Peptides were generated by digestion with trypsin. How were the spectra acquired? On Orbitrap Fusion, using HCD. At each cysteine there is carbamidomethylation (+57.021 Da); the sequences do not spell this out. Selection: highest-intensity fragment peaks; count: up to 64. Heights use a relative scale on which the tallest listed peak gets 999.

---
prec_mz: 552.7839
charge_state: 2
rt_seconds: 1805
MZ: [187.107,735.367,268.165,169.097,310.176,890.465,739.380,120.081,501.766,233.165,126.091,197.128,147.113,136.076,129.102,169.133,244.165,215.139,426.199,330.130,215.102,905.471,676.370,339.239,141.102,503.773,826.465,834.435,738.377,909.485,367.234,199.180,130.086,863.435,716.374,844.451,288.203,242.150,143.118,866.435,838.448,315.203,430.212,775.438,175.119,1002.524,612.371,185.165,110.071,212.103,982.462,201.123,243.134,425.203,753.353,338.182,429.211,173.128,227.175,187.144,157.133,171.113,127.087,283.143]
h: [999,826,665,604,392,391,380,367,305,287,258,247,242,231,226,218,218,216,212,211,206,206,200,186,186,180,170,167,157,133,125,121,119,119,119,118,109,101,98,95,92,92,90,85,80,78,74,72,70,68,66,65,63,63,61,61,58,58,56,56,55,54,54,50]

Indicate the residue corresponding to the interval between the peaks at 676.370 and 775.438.
The step is 99.068; valine (V) has residue mass 99.068 and matches it.

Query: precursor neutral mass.
1103.553 Da, found by subtracting 1.00728 from the m/z and multiplying the difference by 2.

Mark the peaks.
187.107 a2+
890.465 y8+
147.113 y1+
129.102 y1-H2O+
244.165 y2+
330.130 b3+
215.102 b2+
676.370 y6+
826.465 y8-CH4SO+
130.086 y1-NH3+
315.203 y3+
775.438 y7+
612.371 y6-CH4SO+

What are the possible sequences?
DVDVTM[Oxidation]IAPK - 99%
Looks chimeric with: VPAVPNVDYK, charge 2, m/z 551.30; its peaks: b2+ 197.128, b3+ 268.165, y2+ 310.176, b4+ 367.234, y3+ 425.203, y6+ 735.367, y7+ 834.435, y8+ 905.471, y9+ 1002.524